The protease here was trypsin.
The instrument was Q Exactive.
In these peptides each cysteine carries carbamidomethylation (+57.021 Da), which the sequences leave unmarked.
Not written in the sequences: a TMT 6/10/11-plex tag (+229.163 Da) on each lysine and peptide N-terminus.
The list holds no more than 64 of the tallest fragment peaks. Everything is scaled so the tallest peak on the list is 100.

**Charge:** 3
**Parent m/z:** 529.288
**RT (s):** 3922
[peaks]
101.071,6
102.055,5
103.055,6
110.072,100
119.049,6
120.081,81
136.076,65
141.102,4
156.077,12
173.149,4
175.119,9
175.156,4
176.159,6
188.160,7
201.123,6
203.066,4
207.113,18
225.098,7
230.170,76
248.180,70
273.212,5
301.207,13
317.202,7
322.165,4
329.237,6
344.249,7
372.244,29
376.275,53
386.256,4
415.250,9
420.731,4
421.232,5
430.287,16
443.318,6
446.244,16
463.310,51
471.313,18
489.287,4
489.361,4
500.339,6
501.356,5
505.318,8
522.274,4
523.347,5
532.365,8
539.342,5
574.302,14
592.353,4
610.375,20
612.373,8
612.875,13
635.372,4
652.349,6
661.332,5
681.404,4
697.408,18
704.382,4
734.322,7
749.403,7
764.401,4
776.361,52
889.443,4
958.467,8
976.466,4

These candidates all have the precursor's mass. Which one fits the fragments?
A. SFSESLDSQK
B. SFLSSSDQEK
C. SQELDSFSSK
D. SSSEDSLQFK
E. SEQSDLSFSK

Chosen: E (SEQSDLSFSK).

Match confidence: very high
Peak assignments: 120.08: imm F; 230.17: intact tag; 376.28: y1; 776.36: b5; 463.31: y2; 610.38: y3; 697.41: y4; 446.24: b2; 574.30: b3; 958.47: b7-H2O; 317.20: b1; 101.07: imm Q; 102.06: imm E; 661.33: b4; 889.44: b6